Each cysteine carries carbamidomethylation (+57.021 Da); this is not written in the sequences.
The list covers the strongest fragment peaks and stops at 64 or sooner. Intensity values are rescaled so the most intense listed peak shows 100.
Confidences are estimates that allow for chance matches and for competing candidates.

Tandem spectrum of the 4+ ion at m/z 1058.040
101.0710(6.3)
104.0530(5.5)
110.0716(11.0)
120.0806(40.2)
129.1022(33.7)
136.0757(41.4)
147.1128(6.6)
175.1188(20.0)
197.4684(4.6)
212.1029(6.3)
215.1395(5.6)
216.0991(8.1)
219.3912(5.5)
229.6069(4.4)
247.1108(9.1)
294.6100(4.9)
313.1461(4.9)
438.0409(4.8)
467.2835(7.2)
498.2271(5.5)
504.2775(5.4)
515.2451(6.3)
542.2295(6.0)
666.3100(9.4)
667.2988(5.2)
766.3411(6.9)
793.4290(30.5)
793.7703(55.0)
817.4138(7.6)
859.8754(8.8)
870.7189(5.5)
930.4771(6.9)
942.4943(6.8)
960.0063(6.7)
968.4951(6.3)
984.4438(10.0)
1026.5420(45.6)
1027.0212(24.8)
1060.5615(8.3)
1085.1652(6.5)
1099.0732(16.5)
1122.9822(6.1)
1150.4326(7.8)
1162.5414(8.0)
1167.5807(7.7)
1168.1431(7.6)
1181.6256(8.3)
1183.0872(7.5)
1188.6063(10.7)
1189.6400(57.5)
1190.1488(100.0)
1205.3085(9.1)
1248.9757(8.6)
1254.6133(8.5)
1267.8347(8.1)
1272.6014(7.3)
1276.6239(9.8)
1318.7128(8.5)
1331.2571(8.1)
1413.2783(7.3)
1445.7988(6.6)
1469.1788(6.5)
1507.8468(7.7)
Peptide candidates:
  QRFAQGCVKCEFPNELFHIRQHQDFWAKRRIVK [0.60]
Observed mass: 4228.131 Da
Assignments: 101.0710 is a1; 110.0716 is imm. H; 120.0806 is imm. F; 129.1022 is y1-H2O; 147.1128 is y1

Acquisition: The sample was prepared from Homo sapiens. Fragmentation | HCD.